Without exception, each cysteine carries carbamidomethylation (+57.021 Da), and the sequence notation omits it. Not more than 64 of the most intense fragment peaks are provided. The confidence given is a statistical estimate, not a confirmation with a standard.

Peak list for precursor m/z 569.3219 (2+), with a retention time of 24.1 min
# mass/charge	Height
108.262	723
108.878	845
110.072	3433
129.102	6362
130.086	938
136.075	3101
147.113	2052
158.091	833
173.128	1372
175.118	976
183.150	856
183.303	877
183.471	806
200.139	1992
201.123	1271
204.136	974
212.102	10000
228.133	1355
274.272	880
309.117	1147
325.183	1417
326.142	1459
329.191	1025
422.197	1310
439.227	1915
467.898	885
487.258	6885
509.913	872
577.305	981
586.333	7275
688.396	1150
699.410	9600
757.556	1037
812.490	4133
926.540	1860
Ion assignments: 158.091 = y1-NH3; 175.118 = y1; 200.139 = NI-CO internal; 212.102 = b2; 228.133 = NI internal; 309.117 = b3-NH3; 325.183 = PNI internal; 326.142 = b3; 329.191 = y3; 422.197 = b4-NH3; 439.227 = b4; 487.258 = y5; 586.333 = y6; 699.410 = y7; 812.490 = y8; 926.540 = y9
Putative IDs:
- NPNIIVGTPGR, 0.99
Modified residues: none
Chemical formula: C49H84N16O15
Monoisotopic mass: 1136.6302 Da
Protein match: DEAD-box ATP-dependent RNA helicase CshA (cshA, P96614)
Organism: Bacillus subtilis
Order taken from the database: N1-P2, G7-T8, P9-G10

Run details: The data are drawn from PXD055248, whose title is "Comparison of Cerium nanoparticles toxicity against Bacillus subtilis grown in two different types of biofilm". The origin of the sample is Bacillus subtilis. Conditions of this sample: strain: NCIB3610. Proteolysis: trypsin. Measurements were performed with Q Exactive as the instrument.